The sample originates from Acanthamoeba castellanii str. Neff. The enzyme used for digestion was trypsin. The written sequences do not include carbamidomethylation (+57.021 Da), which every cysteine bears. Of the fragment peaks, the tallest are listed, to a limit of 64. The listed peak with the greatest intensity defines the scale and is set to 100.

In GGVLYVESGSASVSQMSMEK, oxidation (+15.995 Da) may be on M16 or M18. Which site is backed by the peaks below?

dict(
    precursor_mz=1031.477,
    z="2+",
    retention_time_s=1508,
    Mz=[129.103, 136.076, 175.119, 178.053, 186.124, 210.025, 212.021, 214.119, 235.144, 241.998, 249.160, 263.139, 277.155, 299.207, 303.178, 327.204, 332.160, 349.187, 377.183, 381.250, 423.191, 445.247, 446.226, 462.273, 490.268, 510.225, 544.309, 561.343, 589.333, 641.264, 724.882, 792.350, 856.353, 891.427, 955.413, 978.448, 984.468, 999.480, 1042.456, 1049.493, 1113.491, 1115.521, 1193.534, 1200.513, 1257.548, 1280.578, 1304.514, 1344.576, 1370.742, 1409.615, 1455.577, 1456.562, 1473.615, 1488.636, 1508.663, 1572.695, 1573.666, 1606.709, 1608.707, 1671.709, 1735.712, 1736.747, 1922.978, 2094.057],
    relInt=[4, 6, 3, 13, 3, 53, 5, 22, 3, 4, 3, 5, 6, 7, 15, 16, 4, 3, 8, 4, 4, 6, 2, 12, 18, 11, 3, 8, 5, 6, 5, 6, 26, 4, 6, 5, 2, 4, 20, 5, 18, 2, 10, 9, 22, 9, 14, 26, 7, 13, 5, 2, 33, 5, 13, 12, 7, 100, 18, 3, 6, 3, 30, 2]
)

M18, not M16, is consistent with y3 at 423.191 and y4 at 510.225. The location is M18: GGVLYVESGSASVSQMSM[Oxidation]EK.

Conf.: almost certain, 99%
Matched peaks: y3 (423.191); y4 (510.225); y5 (641.264); y7 (856.353); y8 (955.413); y9 (1042.456); y10 (1113.491); y11 (1200.513); y12 (1257.548); y13 (1344.576); y14 (1473.615); y15 (1572.695); b3 (214.119); b4 (327.204); b5 (490.268); b6 (589.333); y1-H2O (129.103); y4-CH4SO (446.226); y8-CH4SO (891.427); y10-CH4SO (1049.493); y13-CH4SO (1280.578); y14-CH4SO (1409.615); a3 (186.124); a4 (299.207); a5 (462.273); a6 (561.343); p-CH4SO^2 (999.480); imm(Y) (136.076)